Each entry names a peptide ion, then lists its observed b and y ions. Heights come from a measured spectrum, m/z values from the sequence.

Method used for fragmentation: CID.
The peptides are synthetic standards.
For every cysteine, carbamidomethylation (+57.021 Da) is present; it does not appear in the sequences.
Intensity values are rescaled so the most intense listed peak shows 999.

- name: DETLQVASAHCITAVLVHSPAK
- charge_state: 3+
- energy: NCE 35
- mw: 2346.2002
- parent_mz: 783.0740
Peak m/z     intensity    annotation
245.077      46           b2
270.150      24           y5^2
315.203      38           y3
319.685      6            y6^2
346.124      86           b3
376.227      22           y7^2
402.235      61           y4
459.209      44           b4
461.279      21           y9^2
539.294      103          y5
568.345      17           y11^2
587.267      67           b5
638.362      120          y6
648.361      71           y12^2
663.311      86           b12^2
686.336      128          b6
713.835      51           b13^2
716.890      154          y13^2
749.354      74           b14^2
751.446      229          y7
752.409      185          y14^2
757.373      68           b7
795.925      300          y15^2
798.888      48           b15^2
831.443      999          y16^2
844.405      17           b8
850.515      77           y8
855.430      62           b16^2
880.977      740          y17^2
904.964      54           b17^2
915.442      6            b9
921.552      80           y9
945.007      876          y18^2
973.494      140          b18^2
1001.549     220          y19^2
1017.010     62           b19^2
1022.599     80           y10
1052.073     265          y20^2
1052.501     265          b10
1065.536     12           b20^2
1101.055     95           b21^2
1116.594     2            y21^2
1135.683     9            y11
1212.531     17           b11
1295.714     13           y12
1325.615     26           b12
1426.663     4            b13
1497.700     9            b14
1503.810     6            y14
1596.769     7            b15
1661.879     5            y16
1808.921     4            b17
$$$$

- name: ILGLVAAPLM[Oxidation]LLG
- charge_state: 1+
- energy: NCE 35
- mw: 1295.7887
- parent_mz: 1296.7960
Peak m/z     intensity    annotation
397.281      2            b4
449.243      8            y4
496.349      2            b5
562.327      4            y5
567.386      13           b6
638.424      103          b7
659.380      862          y6
730.417      334          y7
735.476      24           b8
801.454      191          y8
848.560      57           b9
900.522      69           y9
995.596      266          b10
1013.606     24           y10
1070.628     100          y11
1108.680     600          b11
1183.712     24           y12
1221.764     999          b12
$$$$

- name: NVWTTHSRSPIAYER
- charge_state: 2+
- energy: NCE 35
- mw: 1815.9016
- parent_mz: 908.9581
Peak m/z     intensity    annotation
304.162      105          y2
400.198      205          b3
418.219      46           y7^2
467.225      110          y3
491.746      62           b8^2
496.270      99           y8^2
501.246      160          b4
535.262      169          b9^2
538.262      142          y4
583.789      138          b10^2
602.293      176          b5
608.315      273          y10^2
640.331      448          b11^2
651.346      90           y5
658.839      354          y11^2
675.849      410          b12^2
709.363      309          y12^2
739.352      174          b6
748.399      811          y6
757.381      291          b13^2
802.402      473          y13^2
821.902      273          b14^2
826.384      321          b7
835.431      999          y7
982.485      493          b8
991.532      19           y8
1069.517     186          b9
1078.564     155          y9
1166.570     64           b10
1215.623     39           y10
1279.654     336          b11
1316.671     64           y11
1350.691     257          b12
1513.755     168          b13
1603.798     14           y13
1642.797     923          b14
$$$$

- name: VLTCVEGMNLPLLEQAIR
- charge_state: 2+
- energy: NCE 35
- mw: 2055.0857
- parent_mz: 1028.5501
Peak m/z     intensity    annotation
314.207      4            b3
359.240      22           y3
474.238      13           b4
487.299      78           y4
573.307      18           b5
616.341      167          y5
649.368      3            y11^2
702.349      39           b6
729.425      107          y6
742.401      11           y13^2
759.371      29           b7
842.509      27           y7
890.411      92           b8
922.474      106          y16^2
939.562      999          y8
1004.454     83           b9
1052.646     209          y9
1117.538     403          b10
1166.689     301          y10
1214.591     12           b11
1297.730     61           y11
1327.675     45           b12
1354.751     218          y12
1440.759     63           b13
1483.794     139          y13
1569.802     32           b14
1582.862     26           y14
1697.860     15           b15
1742.893     3            y15
1768.897     9            b16
1843.940     3            y16
1881.981     26           b17
$$$$

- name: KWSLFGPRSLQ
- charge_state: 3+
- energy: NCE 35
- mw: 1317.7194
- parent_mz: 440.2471
Peak m/z     intensity    annotation
147.076      133          y1
158.094      1            b2^2
252.150      6            y4^2
258.152      7            b4^2
260.160      23           y2
300.677      189          y5^2
315.182      8            b2
329.188      277          y6^2
331.687      101          b5^2
347.193      14           y3
360.197      167          b6^2
402.722      104          y7^2
408.724      24           b7^2
459.264      5            y8^2
486.774      25           b8^2
502.780      8            y9^2
503.294      25           y4
515.298      251          b4
530.290      287          b9^2
586.832      999          b10^2
595.819      206          y10^2
600.346      190          y5
657.368      160          y6
662.366      130          b5
719.388      89           b6
804.436      4            y7
1059.573     1            b9
$$$$